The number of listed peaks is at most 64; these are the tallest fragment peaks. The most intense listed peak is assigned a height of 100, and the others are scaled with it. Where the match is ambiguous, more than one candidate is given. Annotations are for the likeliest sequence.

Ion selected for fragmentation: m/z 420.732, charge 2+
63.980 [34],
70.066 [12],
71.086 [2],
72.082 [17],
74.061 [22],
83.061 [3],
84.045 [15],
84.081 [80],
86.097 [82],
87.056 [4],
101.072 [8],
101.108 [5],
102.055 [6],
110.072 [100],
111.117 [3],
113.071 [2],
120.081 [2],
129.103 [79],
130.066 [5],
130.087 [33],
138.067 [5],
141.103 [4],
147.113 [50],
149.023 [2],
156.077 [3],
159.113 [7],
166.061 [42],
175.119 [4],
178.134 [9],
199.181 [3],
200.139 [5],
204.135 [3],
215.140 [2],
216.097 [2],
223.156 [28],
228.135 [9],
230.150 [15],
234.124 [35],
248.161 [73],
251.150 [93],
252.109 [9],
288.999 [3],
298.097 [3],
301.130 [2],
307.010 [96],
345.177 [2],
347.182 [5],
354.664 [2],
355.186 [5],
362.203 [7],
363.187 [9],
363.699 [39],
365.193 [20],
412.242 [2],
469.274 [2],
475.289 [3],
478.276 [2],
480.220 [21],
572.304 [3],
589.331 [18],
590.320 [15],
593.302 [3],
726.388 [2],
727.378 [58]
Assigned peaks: 74.061 immonium T; 84.081 immonium K-NH3; 86.097 immonium L/I; 87.056 immonium N; 101.108 immonium K; 110.072 immonium H; 129.103 y1-H2O; 130.087 y1-NH3; 147.113 y1; 200.139 internal NL-CO; 223.156 a2; 228.135 internal NL; 230.150 y2-H2O; 248.161 y2; 251.150 b2; 252.109 internal HN; 345.177 y3-H2O; 347.182 b3-H2O; 355.186 y6-H2O(2+); 363.187 y3; 365.193 b3; 478.276 b4; 480.220 internal HNLN[Deamidated]; 572.304 y5-H2O; 590.320 y5; 593.302 b5; 727.378 y6
Call: LHNLN[Deamidated]TK (0.98)
Molecular formula: C36H61N11O12 | Explained intensity: 67% | Bonds covered: 6 of 6 | Order not shown by the fragments: none

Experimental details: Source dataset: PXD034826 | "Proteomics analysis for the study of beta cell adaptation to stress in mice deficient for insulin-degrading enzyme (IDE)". The sample was prepared from Mus musculus. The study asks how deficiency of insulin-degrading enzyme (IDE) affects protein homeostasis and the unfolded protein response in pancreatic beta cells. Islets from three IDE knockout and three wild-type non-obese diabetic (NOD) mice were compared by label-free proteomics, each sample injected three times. The peptides come from proteins digested with trypsin. What were the spectra measured on? timsTOF. Multiply charged fragments may be listed at their singly charged m/z, since the data were charge-deconvoluted.